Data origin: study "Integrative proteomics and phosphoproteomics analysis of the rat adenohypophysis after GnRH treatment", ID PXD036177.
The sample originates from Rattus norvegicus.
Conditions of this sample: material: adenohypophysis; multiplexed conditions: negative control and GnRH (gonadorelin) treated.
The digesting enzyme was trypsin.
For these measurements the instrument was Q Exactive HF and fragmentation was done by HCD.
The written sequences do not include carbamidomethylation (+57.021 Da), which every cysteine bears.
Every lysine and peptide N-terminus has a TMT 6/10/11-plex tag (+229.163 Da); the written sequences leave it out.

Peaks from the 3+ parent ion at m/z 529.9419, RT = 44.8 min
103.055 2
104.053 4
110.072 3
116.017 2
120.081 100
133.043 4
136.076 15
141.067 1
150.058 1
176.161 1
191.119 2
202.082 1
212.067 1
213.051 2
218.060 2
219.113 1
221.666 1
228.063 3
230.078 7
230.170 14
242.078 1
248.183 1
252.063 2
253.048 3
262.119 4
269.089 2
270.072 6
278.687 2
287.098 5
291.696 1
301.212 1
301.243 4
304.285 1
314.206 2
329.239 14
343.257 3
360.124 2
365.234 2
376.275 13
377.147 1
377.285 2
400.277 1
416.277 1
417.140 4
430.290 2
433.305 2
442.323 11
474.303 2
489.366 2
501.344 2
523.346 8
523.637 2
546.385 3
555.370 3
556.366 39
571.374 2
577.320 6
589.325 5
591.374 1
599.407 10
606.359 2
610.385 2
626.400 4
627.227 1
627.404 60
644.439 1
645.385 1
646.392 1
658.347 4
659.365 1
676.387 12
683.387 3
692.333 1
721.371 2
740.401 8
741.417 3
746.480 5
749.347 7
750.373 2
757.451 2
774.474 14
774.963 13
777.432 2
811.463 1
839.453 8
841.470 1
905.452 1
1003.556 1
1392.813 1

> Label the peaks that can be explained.
y1 (376.275); y2 (523.346); y3 (683.387); y4 (740.401); y5 (839.453); b1 (343.257); b2 (474.303); b3 (589.325); b4 (749.347); b6 (905.452); M immonium (104.053); F immonium (120.081); C(cam) immonium (133.043); intact tag (230.170)

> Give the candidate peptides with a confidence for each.
1) IMDCVGCFK (very high, 99%)